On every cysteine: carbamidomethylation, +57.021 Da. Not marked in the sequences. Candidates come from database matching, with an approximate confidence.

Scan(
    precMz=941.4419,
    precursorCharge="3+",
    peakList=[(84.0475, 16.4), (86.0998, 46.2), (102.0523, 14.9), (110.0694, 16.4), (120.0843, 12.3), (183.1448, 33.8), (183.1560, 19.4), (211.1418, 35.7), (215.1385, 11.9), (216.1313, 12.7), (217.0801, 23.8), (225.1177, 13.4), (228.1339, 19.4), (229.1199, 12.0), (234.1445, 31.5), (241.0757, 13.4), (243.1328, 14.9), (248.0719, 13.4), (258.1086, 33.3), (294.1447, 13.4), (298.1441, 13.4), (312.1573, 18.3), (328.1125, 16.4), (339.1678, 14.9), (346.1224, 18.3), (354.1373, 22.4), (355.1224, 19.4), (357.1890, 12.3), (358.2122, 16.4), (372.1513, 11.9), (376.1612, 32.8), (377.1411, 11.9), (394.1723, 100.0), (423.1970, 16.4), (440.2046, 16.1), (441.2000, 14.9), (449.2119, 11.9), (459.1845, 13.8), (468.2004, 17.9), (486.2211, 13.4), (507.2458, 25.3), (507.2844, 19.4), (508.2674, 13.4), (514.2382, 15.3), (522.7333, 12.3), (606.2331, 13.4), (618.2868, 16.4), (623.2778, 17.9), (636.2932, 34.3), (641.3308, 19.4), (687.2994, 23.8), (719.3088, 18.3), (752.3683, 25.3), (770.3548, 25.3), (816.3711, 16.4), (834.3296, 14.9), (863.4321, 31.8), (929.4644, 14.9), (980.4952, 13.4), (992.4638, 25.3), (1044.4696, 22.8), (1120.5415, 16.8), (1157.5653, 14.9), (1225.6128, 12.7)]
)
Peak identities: 234.1445 y(2), 394.1723 y(3), 636.2932 y(5), 863.4321 y(7), 992.4638 y(8), 1120.5415 y(9), 211.1418 b(2), 358.2122 b(3), 816.3711 b(7), 929.4644 b(8), 1044.4696 b(9), 1157.5653 b(10), 216.1313 y(2)-H2O, 376.1612 y(3)-H2O, 618.2868 y(5)-H2O, 752.3683 b(7)-CH4SO, 328.1125 internal SEE-H2O, 346.1224 internal SEE, 354.1373 internal QEN-H2O, 372.1513 internal QEN, 486.2211 internal ENIE, 110.0694 immonium H
Sequences that fit:
#1 PLFSSHM[Oxidation]IDLSEESLQENIEICSK, 0.98
Modified residues: oxidation on M7
Intensity explained: 43%
Bond coverage: 12 of 23
From protein: Fructose-bisphosphate aldolase class 2 (fbaA, P0AB72)
Position in protein: 137-160
Protein's organism: Escherichia coli
Neutral mass: 2821.304 Da
Order not shown by the fragments: P1-L2, S4-M7, S11-L15, N18-I19, E20-I21, S23-K24

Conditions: Taxonomy: Escherichia coli. Recorded for this sample: extract: phosphopeptide enrichment. The digest was prepared with trypsin. Instrument of acquisition: TripleTOF 5600.